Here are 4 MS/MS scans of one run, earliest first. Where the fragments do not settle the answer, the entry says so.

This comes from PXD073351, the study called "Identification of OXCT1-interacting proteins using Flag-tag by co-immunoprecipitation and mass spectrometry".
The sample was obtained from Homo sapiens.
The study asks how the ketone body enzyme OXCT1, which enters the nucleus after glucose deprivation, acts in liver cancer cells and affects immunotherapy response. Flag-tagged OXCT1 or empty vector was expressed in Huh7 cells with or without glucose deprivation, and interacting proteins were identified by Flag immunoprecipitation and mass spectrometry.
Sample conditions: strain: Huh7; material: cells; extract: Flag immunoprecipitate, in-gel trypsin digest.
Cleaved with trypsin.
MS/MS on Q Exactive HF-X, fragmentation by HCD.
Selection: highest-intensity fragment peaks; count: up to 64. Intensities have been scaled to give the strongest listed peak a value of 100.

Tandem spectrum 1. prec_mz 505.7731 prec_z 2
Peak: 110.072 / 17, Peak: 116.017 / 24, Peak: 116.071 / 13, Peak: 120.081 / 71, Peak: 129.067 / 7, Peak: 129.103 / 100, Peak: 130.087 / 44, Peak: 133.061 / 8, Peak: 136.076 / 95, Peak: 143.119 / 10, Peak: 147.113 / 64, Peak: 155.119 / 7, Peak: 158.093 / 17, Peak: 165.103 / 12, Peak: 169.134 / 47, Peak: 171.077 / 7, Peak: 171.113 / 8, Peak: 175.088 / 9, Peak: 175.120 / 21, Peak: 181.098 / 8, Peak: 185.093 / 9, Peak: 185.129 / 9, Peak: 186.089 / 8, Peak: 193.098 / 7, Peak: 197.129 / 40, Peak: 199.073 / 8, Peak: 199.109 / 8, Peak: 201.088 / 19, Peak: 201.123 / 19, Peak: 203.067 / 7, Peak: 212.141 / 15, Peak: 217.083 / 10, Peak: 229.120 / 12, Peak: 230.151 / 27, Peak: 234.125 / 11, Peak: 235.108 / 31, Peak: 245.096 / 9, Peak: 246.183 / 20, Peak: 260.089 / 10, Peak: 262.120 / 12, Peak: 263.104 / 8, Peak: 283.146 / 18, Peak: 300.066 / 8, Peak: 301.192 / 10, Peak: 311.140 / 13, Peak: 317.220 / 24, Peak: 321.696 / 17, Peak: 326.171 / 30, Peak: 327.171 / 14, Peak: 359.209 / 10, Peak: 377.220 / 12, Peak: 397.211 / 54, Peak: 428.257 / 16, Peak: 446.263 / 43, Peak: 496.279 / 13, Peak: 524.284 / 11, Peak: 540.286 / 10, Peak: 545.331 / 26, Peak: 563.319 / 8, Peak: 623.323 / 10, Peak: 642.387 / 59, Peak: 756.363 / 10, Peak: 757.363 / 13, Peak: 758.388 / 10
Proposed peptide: no reliable match

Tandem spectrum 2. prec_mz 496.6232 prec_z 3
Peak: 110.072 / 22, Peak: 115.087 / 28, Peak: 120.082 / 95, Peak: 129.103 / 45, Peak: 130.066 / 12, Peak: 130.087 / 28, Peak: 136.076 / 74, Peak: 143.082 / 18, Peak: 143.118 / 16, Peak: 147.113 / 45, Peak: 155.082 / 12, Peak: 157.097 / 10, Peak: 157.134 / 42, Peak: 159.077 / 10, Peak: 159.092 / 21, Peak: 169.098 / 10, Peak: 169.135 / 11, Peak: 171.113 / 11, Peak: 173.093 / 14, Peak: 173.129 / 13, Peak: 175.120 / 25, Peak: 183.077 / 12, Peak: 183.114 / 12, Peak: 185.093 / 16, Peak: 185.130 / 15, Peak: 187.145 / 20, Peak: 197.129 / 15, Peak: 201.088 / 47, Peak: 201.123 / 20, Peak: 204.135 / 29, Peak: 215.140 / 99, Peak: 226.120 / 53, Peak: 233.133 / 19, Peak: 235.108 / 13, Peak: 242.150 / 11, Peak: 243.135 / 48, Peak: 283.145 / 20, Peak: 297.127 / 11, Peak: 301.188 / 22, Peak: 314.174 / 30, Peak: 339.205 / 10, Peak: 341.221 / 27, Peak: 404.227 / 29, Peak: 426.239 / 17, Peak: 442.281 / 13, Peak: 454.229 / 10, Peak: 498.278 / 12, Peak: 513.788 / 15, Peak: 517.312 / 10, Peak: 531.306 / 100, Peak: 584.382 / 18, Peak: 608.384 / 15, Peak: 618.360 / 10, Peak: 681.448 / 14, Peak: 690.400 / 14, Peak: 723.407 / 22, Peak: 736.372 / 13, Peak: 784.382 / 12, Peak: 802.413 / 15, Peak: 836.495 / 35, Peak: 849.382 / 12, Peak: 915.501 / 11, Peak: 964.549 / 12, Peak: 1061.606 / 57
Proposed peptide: IEAIPQIDK(cam)YLK (confidence 0.70); else another sequence or form (confidence 0.30)
Ion assignments:
Peak: 110.072 / 22 "?", Peak: 115.087 / 28 "?", Peak: 120.082 / 95 "?", Peak: 129.103 / 45 "y1-H2O", Peak: 130.066 / 12 "?", Peak: 130.087 / 28 "y1-NH3", Peak: 136.076 / 74 "Y immonium", Peak: 143.082 / 18 "?", Peak: 143.118 / 16 "?", Peak: 147.113 / 45 "y1", Peak: 155.082 / 12 "?", Peak: 157.097 / 10 "?", Peak: 157.134 / 42 "?", Peak: 159.077 / 10 "?", Peak: 159.092 / 21 "?", Peak: 169.098 / 10 "?", Peak: 169.135 / 11 "?", Peak: 171.113 / 11 "?", Peak: 173.093 / 14 "?", Peak: 173.129 / 13 "?", Peak: 175.120 / 25 "?", Peak: 183.077 / 12 "?", Peak: 183.114 / 12 "?", Peak: 185.093 / 16 "?", Peak: 185.130 / 15 "?", Peak: 187.145 / 20 "?", Peak: 197.129 / 15 "?", Peak: 201.088 / 47 "?", Peak: 201.123 / 20 "?", Peak: 204.135 / 29 "?", Peak: 215.140 / 99 "a2", Peak: 226.120 / 53 "?", Peak: 233.133 / 19 "?", Peak: 235.108 / 13 "?", Peak: 242.150 / 11 "?", Peak: 243.135 / 48 "b2", Peak: 283.145 / 20 "?", Peak: 297.127 / 11 "?", Peak: 301.188 / 22 "?", Peak: 314.174 / 30 "b3", Peak: 339.205 / 10 "internal-IPQ", Peak: 341.221 / 27 "?", Peak: 404.227 / 29 "?", Peak: 426.239 / 17 "?", Peak: 442.281 / 13 "?", Peak: 454.229 / 10 "internal-PQID", Peak: 498.278 / 12 "?", Peak: 513.788 / 15 "?", Peak: 517.312 / 10 "?", Peak: 531.306 / 100 "y8++", Peak: 584.382 / 18 "?", Peak: 608.384 / 15 "y4", Peak: 618.360 / 10 "?", Peak: 681.448 / 14 "?", Peak: 690.400 / 14 "?", Peak: 723.407 / 22 "y5", Peak: 736.372 / 13 "?", Peak: 784.382 / 12 "?", Peak: 802.413 / 15 "internal-PQIDK(cam)Y", Peak: 836.495 / 35 "y6", Peak: 849.382 / 12 "?", Peak: 915.501 / 11 "?", Peak: 964.549 / 12 "y7", Peak: 1061.606 / 57 "y8"

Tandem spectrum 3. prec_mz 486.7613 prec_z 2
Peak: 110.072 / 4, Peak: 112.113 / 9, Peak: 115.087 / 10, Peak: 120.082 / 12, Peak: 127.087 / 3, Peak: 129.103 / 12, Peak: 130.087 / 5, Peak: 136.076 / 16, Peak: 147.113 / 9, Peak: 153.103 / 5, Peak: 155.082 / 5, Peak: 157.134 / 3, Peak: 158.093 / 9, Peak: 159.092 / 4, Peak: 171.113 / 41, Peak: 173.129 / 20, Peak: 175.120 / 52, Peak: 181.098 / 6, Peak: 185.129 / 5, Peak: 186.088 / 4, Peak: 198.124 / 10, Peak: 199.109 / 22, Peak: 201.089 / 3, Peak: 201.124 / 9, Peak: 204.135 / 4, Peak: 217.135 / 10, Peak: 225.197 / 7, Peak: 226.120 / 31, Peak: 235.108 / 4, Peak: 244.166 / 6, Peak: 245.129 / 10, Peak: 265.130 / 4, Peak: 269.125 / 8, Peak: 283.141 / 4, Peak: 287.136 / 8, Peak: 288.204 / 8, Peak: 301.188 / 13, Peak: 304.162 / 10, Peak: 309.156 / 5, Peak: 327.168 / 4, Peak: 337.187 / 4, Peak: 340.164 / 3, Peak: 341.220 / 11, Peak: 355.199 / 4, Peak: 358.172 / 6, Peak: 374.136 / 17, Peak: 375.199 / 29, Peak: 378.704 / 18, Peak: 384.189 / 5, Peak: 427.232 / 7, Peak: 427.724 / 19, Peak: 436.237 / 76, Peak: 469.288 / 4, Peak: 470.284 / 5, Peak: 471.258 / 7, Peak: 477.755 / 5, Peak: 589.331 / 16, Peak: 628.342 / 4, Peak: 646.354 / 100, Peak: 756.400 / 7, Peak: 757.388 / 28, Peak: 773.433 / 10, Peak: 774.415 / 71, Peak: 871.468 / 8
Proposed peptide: TPQGTLAER (confidence 0.99)
Mods: none
Chemical formula: C40H69N13O15
Bond coverage: 7 of 8
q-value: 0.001
Residues the ladder does not order: T5-L6
Ion assignments:
Peak: 110.072 / 4 "?", Peak: 112.113 / 9 "?", Peak: 115.087 / 10 "?", Peak: 120.082 / 12 "?", Peak: 127.087 / 3 "?", Peak: 129.103 / 12 "?", Peak: 130.087 / 5 "?", Peak: 136.076 / 16 "?", Peak: 147.113 / 9 "?", Peak: 153.103 / 5 "?", Peak: 155.082 / 5 "?", Peak: 157.134 / 3 "internal-LA-CO", Peak: 158.093 / 9 "y1-NH3", Peak: 159.092 / 4 "?", Peak: 171.113 / 41 "a2", Peak: 173.129 / 20 "?", Peak: 175.120 / 52 "y1", Peak: 181.098 / 6 "b2-H2O", Peak: 185.129 / 5 "internal-LA", Peak: 186.088 / 4 "internal-QG", Peak: 198.124 / 10 "internal-PQ-CO", Peak: 199.109 / 22 "b2", Peak: 201.089 / 3 "internal-AE", Peak: 201.124 / 9 "?", Peak: 204.135 / 4 "?", Peak: 217.135 / 10 "?", Peak: 225.197 / 7 "?", Peak: 226.120 / 31 "internal-PQ", Peak: 235.108 / 4 "?", Peak: 244.166 / 6 "?", Peak: 245.129 / 10 "?", Peak: 265.130 / 4 "?", Peak: 269.125 / 8 "?", Peak: 283.141 / 4 "internal-PQG", Peak: 287.136 / 8 "y2-NH3", Peak: 288.204 / 8 "?", Peak: 301.188 / 13 "?", Peak: 304.162 / 10 "y2", Peak: 309.156 / 5 "b3-H2O", Peak: 327.168 / 4 "b3", Peak: 337.187 / 4 "?", Peak: 340.164 / 3 "?", Peak: 341.220 / 11 "?", Peak: 355.199 / 4 "?", Peak: 358.172 / 6 "y3-NH3", Peak: 374.136 / 17 "?", Peak: 375.199 / 29 "y3", Peak: 378.704 / 18 "y7-H2O++", Peak: 384.189 / 5 "b4", Peak: 427.232 / 7 "y8-H2O++", Peak: 427.724 / 19 "y8-NH3++", Peak: 436.237 / 76 "y8++", Peak: 469.288 / 4 "?", Peak: 470.284 / 5 "?", Peak: 471.258 / 7 "y4-NH3", Peak: 477.755 / 5 "prec-H2O++", Peak: 589.331 / 16 "y5", Peak: 628.342 / 4 "y6-H2O", Peak: 646.354 / 100 "y6", Peak: 756.400 / 7 "y7-H2O", Peak: 757.388 / 28 "y7-NH3", Peak: 773.433 / 10 "?", Peak: 774.415 / 71 "y7", Peak: 871.468 / 8 "y8"

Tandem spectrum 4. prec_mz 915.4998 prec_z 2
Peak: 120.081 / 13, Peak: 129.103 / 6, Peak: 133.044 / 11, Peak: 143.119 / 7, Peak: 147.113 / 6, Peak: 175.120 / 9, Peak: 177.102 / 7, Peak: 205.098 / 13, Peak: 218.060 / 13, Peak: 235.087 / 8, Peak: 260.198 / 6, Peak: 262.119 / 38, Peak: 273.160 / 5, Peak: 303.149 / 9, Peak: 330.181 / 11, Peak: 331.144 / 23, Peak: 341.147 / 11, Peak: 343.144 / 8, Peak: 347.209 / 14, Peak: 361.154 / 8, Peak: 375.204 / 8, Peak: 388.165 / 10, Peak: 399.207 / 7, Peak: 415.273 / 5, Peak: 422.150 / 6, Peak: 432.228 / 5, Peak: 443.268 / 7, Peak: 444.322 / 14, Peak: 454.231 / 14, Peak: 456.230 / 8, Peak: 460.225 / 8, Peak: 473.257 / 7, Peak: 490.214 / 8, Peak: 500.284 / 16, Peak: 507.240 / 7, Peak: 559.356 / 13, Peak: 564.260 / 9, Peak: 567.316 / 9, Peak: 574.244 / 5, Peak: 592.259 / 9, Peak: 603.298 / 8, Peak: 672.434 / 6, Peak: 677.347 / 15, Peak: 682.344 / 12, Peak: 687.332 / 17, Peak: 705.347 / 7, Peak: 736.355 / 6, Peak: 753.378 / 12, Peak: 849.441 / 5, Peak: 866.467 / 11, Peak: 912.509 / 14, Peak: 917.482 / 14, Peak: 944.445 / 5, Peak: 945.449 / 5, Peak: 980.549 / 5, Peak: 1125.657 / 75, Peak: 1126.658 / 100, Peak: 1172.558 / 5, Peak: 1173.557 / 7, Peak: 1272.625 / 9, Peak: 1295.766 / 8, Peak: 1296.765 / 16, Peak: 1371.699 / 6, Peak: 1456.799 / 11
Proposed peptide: GFGLC(cam)GIPENLIDALLK (confidence 0.99)
Mods: carbamidomethylation on C5
Chemical formula: C83H136N20O24S
Bond coverage: 10 of 16
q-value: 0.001
Residues the ladder does not order: G1-F2, P8-L11, I12-D13, A14-L15
Ion assignments:
Peak: 120.081 / 13 "F immonium", Peak: 129.103 / 6 "y1-H2O", Peak: 133.044 / 11 "C(cam) immonium", Peak: 143.119 / 7 "?", Peak: 147.113 / 6 "y1", Peak: 175.120 / 9 "?", Peak: 177.102 / 7 "a2", Peak: 205.098 / 13 "b2", Peak: 218.060 / 13 "?", Peak: 235.087 / 8 "?", Peak: 260.198 / 6 "y2", Peak: 262.119 / 38 "b3", Peak: 273.160 / 5 "?", Peak: 303.149 / 9 "?", Peak: 330.181 / 11 "?", Peak: 331.144 / 23 "internal-GLC(cam)", Peak: 341.147 / 11 "internal-PEN", Peak: 343.144 / 8 "?", Peak: 347.209 / 14 "a4", Peak: 361.154 / 8 "?", Peak: 375.204 / 8 "b4", Peak: 388.165 / 10 "internal-GLC(cam)G", Peak: 399.207 / 7 "?", Peak: 415.273 / 5 "?", Peak: 422.150 / 6 "?", Peak: 432.228 / 5 "?", Peak: 443.268 / 7 "?", Peak: 444.322 / 14 "y4", Peak: 454.231 / 14 "internal-IPEN", Peak: 456.230 / 8 "?", Peak: 460.225 / 8 "?", Peak: 473.257 / 7 "?", Peak: 490.214 / 8 "?", Peak: 500.284 / 16 "?", Peak: 507.240 / 7 "?", Peak: 559.356 / 13 "?", Peak: 564.260 / 9 "a6", Peak: 567.316 / 9 "internal-PENLI", Peak: 574.244 / 5 "b6-H2O", Peak: 592.259 / 9 "b6", Peak: 603.298 / 8 "?", Peak: 672.434 / 6 "y6", Peak: 677.347 / 15 "a7", Peak: 682.344 / 12 "internal-PENLID", Peak: 687.332 / 17 "b7-H2O", Peak: 705.347 / 7 "b7", Peak: 736.355 / 6 "?", Peak: 753.378 / 12 "?", Peak: 849.441 / 5 "?", Peak: 866.467 / 11 "?", Peak: 912.509 / 14 "?", Peak: 917.482 / 14 "?", Peak: 944.445 / 5 "?", Peak: 945.449 / 5 "?", Peak: 980.549 / 5 "?", Peak: 1125.657 / 75 "y10", Peak: 1126.658 / 100 "y10 isotope", Peak: 1172.558 / 5 "?", Peak: 1173.557 / 7 "?", Peak: 1272.625 / 9 "?", Peak: 1295.766 / 8 "y12", Peak: 1296.765 / 16 "?", Peak: 1371.699 / 6 "?", Peak: 1456.799 / 11 "?"